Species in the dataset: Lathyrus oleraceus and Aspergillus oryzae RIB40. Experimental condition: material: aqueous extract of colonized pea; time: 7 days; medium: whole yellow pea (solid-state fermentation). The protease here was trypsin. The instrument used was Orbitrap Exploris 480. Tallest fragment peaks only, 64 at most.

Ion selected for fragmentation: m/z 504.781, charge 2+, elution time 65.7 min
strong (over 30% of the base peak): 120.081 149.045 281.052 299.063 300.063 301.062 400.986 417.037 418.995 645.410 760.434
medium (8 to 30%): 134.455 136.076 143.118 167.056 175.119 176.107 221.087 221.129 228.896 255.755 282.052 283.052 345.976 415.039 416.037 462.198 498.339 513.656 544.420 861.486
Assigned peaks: 120.08 immonium F, 175.12 y1, 221.13 a2, 498.34 y4, 645.41 y5, 760.43 y6, 861.49 y7
Putative peptide: FTDFPLIR [very strong, 99%]
PTMs: none; Formula: C49H73N11O12; Matched intensity: 31%; Bond coverage: 5 of 7; Source protein: 1-alkyl-2-acetylglycerophosphocholine esterase (AO090012000372, Q2UD03); Residues: 319-326; Species: Aspergillus oryzae; Neutral mass: 1007.547 Da; Order not fixed by the main ion series: P5-I7